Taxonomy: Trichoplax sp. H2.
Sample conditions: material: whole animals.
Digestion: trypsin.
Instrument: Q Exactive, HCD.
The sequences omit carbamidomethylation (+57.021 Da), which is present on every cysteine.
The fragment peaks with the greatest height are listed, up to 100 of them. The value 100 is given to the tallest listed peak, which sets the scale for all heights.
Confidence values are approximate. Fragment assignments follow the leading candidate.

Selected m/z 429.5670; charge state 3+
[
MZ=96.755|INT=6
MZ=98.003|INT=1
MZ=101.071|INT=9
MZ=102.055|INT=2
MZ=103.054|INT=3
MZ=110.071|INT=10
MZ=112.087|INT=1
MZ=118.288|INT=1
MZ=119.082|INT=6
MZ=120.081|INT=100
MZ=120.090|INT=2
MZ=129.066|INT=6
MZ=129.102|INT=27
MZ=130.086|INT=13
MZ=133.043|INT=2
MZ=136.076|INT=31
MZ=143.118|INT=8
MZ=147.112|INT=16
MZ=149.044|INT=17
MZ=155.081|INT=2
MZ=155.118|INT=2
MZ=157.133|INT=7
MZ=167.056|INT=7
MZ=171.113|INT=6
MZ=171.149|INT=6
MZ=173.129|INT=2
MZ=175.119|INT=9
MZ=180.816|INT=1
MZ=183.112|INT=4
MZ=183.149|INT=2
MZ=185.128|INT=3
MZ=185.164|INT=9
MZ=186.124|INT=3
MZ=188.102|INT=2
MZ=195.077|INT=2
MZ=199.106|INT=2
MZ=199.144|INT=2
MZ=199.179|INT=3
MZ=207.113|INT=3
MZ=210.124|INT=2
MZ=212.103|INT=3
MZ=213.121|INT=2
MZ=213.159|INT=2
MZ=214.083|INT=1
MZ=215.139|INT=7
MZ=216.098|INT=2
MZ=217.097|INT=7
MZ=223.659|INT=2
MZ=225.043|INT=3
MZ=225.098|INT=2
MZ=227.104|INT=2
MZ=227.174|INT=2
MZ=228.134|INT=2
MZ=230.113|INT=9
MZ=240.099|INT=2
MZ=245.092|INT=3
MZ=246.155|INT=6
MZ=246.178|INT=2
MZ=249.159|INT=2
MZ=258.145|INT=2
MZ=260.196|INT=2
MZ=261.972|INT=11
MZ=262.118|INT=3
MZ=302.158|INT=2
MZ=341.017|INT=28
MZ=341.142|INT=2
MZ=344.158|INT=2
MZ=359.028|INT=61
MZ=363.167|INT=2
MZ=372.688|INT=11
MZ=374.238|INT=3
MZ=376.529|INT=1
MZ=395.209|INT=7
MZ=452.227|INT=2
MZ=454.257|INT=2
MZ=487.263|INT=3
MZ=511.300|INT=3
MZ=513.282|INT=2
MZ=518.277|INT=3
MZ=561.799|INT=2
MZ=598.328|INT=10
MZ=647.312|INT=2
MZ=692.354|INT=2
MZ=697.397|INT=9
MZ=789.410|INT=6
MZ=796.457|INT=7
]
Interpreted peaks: y1 +K = 147.112; y2 +V = 246.178; y3 +Q = 374.238; y4 +H = 511.300; y5 +S = 598.328; y6 +V = 697.397; y7 +V = 796.457; y9++ +TQ = 513.282; b2 +FN = 262.118; b3 +T = 363.167; y1-H2O = 129.102; y1-NH3 = 130.086; y8-NH3++ = 454.257; b2-NH3 = 245.092; b10-H2O++ = 561.799; NTQ internal = 344.158; VSHQ internal = 452.227; Imm-Q = 101.071; Imm-H = 110.071; Imm-F = 120.081
Matches:
#1 FNTQVVSHQVK | near certain
Chemical formula: C57H91N17O17; Error: +1.0 ppm; Cleavages seen: 9 of 10; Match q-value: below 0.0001; Source protein: Myosin motor domain-containing protein (TRIADDRAFT_49825, B3RJX2); Protein positions: 604-614; Residues whose order the peaks leave open: F1-N2